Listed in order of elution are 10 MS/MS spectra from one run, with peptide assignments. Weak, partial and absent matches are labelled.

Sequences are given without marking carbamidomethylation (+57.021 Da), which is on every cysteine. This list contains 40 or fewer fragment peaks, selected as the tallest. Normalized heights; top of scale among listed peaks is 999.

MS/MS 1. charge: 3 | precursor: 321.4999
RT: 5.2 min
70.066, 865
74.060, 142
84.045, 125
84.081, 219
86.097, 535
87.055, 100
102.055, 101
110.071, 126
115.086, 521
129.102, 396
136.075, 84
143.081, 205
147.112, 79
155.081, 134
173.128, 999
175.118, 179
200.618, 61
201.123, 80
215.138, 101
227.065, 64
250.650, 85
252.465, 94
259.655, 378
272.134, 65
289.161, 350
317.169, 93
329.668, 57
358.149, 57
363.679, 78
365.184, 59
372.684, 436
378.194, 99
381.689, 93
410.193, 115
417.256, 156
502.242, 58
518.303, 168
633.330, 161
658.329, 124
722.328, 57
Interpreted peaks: 175.12: y1 +R | 289.16: y2 +N | 417.26: y3 +K | 518.30: y4 +T | 259.66: y4²⁺ | 633.33: y5 +D | 317.17: y5²⁺ | 381.69: y6²⁺ +E | 201.12: b2 +SL | 272.13: y2-NH3 | 200.62: y3-NH3²⁺ | 250.65: y4-H2O²⁺ | 372.68: y6-H2O²⁺ | 173.13: a2 | 74.06: imm(T) | 84.05: imm(E-H2O) | 84.08: imm(K-NH3) | 86.10: imm(L/I) | 87.06: imm(N) | 102.06: imm(E)
Match: SLEDTKNR (confident, 99%)
PTMs: none; Theoretical neutral mass: 961.4829 Da; Protein: Keratin, type I cytoskeletal 9 (KRT9, P35527); Order taken from the database: S1-L2

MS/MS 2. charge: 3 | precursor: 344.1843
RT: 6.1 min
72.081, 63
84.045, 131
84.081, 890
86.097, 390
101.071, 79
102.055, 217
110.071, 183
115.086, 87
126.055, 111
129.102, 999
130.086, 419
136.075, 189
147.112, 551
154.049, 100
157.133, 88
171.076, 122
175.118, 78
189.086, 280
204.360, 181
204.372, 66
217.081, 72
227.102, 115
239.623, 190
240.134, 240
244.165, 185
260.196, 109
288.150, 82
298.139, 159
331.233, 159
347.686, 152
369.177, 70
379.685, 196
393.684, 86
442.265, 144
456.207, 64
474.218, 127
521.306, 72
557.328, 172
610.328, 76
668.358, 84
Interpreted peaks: 147.11: y1 +K | 260.20: y2 +I | 331.23: y3 +A | 557.33: y5 +PE | 217.08: b2 +SE | 474.22: b4 +KE | 129.10: y1-H2O | 130.09: y1-NH3 | 442.27: y4-H2O | 668.36: y6-H2O | 456.21: b4-H2O | 189.09: a2 | 298.14: internal PEA | 84.05: imm(E-H2O) | 84.08: imm(K-NH3) | 86.10: imm(L/I) | 102.06: imm(E)
Match: SEKEPEAIK (confident, 99%)
PTMs: none; Theoretical neutral mass: 1029.5342 Da; Protein: Titin (Ttn, A2ASS6); Order taken from the database: S1-E2, K3-E4, P5-E6

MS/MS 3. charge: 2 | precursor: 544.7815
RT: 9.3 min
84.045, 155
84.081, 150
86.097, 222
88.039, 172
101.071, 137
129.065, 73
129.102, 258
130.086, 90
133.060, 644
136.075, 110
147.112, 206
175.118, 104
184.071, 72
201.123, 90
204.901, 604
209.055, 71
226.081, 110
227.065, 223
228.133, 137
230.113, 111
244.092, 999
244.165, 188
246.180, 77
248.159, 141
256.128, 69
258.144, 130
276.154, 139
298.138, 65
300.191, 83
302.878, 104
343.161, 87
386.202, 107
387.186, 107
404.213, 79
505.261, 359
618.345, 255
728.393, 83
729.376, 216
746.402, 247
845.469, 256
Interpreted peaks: 147.11: y1 +K | 276.15: y2 +E | 404.21: y3 +Q | 505.26: y4 +T | 618.35: y5 +I | 746.40: y6 +Q | 845.47: y7 +V | 244.09: b2 +DQ | 343.16: b3 +V | 129.10: y1-H2O | 130.09: y1-NH3 | 258.14: y2-H2O | 386.20: y3-H2O | 387.19: y3-NH3 | 728.39: y6-H2O | 729.38: y6-NH3 | 226.08: b2-H2O | 227.07: b2-NH3 | 88.04: a1 | 228.13: internal QV | 230.11: internal TQ | 84.05: imm(E-H2O) | 84.08: imm(K-NH3) | 86.10: imm(L/I) | 101.07: imm(Q)
Match: DQVQITQEK (confident, 99%)
PTMs: none; Theoretical neutral mass: 1087.5510 Da; Protein: Titin (Ttn, A2ASS6); Order taken from the database: D1-Q2

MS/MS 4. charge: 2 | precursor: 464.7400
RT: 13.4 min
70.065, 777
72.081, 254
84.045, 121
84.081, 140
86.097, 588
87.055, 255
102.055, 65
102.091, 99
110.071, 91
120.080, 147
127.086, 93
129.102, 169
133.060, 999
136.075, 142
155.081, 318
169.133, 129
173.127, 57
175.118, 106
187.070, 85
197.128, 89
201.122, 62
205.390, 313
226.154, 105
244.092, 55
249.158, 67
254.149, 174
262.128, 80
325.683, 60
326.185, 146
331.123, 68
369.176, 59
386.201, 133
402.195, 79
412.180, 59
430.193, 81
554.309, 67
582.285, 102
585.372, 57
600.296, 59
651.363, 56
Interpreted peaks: no ion series assigned
Match: no peptide assigned

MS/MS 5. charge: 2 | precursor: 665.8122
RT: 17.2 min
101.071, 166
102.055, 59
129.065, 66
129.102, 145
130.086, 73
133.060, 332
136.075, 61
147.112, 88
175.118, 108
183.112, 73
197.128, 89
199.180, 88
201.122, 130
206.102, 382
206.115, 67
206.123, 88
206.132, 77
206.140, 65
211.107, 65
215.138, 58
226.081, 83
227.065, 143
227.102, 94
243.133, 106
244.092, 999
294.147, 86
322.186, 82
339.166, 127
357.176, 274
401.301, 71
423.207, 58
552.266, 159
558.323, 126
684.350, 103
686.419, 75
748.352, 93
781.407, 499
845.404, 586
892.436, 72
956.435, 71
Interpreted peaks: 147.11: y1 +K | 294.15: y2 +M[+15.9949] | 748.35: y6 | 845.40: y7 +P | 423.21: y7²⁺ | 244.09: b2 +DQ | 357.18: b3 +L | 129.10: y1-H2O | 130.09: y1-NH3 | 684.35: y6-CH4SO | 781.41: y7-CH4SO | 956.44: y8-H2O | 226.08: b2-H2O | 227.07: b2-NH3 | 339.17: b3-H2O | 215.14: internal LE-CO | 227.10: internal EP | 243.13: internal LE | 552.27: internal PPEID | 101.07: imm(Q) | 102.06: imm(E)
Match: DQLEPPEIDM[+15.9949]K (confident, 99%)
PTMs: oxidation on M10; Theoretical neutral mass: 1329.6122 Da; Protein: Titin (Ttn, A2ASS6); Order taken from the database: D1-Q2, P6-D9

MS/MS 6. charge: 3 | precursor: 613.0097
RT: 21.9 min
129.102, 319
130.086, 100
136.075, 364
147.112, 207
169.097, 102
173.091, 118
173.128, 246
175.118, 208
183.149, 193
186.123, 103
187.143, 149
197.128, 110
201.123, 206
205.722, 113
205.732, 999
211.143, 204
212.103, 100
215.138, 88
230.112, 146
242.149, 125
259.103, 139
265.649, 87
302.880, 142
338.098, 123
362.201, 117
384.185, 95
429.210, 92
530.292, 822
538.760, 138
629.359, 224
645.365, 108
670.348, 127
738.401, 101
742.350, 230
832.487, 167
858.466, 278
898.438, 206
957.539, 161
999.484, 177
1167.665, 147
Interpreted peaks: 147.11: y1 +K | 362.20: y3 +SQ | 530.29: y5 +PA | 265.65: y5²⁺ | 629.36: y6 +V | 858.47: y8 +TQ | 957.54: y9 +V | 1167.67: y11 +PL | 259.10: b3 +GSN | 429.21: b5 +VA | 670.35: b7 +LQ | 129.10: y1-H2O | 130.09: y1-NH3 | 173.09: y3-NH3²⁺ | 384.19: internal PASQ
Match: GSNVALQPLVTQVPASQK (confident, 99%)
PTMs: none; Theoretical neutral mass: 1836.0105 Da; Protein: Nascent polypeptide-associated complex subunit alpha, muscle-specific form (Naca, P70670); Order taken from the database: G1-N3, V4-A5, L6-Q7, P8-L9, T11-Q12, P14-A15, S16-Q17

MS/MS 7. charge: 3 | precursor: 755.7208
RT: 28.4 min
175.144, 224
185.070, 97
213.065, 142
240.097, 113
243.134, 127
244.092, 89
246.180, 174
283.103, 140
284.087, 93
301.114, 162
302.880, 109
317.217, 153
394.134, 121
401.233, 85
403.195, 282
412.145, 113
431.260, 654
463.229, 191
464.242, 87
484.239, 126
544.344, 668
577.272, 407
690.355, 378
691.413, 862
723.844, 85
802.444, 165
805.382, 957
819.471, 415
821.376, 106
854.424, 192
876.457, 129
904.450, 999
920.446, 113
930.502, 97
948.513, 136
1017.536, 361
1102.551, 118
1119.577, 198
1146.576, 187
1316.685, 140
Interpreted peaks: no ion series assigned
Match: no confident match

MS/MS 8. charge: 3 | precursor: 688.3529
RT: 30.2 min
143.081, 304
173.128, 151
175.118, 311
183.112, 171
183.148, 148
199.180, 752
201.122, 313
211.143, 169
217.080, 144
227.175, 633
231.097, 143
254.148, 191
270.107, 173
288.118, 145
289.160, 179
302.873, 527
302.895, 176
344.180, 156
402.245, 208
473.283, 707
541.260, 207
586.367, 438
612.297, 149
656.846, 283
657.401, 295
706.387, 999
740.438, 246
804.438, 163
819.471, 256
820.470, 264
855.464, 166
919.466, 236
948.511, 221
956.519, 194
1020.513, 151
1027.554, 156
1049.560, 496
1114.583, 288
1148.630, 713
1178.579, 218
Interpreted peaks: 175.12: y1 +R | 289.16: y2 +N | 402.25: y3 +L | 473.28: y4 +A | 586.37: y5 +L | 657.40: y6 +A | 804.44: y7 +M[+15.9949] | 919.47: y8 +D | 1020.51: y9 +T | 1178.58: y11 +SA | 143.08: b2 +AA | 740.44: y7-CH4SO | 855.46: y8-CH4SO | 1027.55: y10-CH4SO | 1114.58: y11-CH4SO | 612.30: b7-H2O | 270.11: internal DTA-H2O | 288.12: internal DTA
Match: AAASLDTAALSATDM[+15.9949]ALALNR (confident, 99%)
PTMs: oxidation on M15; Theoretical neutral mass: 2062.0365 Da; Protein: Ryanodine receptor 2 (Ryr2, E9Q401); Order taken from the database: A3-L10, S11-A12
Probable second peptide in the scan: LIVTELPVSFTR/2 at m/z 687.90, with 227.18: b2 | 706.39: y6 | 819.47: y7 | 948.51: y8 | 1049.56: y9 | 1148.63: y10

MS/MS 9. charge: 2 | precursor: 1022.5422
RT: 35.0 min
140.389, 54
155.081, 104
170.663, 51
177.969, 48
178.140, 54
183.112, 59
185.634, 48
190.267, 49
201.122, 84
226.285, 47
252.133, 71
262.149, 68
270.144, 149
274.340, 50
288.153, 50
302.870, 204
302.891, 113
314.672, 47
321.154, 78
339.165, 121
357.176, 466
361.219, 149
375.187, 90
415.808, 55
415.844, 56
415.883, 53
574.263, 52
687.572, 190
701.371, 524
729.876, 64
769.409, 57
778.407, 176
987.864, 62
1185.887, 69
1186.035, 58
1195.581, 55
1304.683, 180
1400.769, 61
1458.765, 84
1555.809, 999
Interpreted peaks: no ion series assigned
Match: unidentified
Some peaks fit a peptide that may have been co-isolated: SSISIPGPPETLQIFDVSR/2 at m/z 1022.04, with 262.15: y2 | 288.15: b3 | 361.22: y3 | 375.19: b4 | 1304.68: y11 | 1458.77: y13 | 1555.81: y14

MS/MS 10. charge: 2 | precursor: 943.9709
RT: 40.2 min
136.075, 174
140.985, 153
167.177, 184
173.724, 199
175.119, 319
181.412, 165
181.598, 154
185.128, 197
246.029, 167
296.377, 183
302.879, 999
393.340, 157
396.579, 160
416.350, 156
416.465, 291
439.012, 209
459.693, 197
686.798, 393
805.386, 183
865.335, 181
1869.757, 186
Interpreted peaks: no ion series assigned
Match: no peptide assigned

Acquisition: Sample species: Mus musculus. Experimental condition: genotype: wild type; treatment: anti-MCCA antibody pull-down. Proteins were digested with trypsin. The fragmentation method was HCD, and the measurements were made on Q Exactive.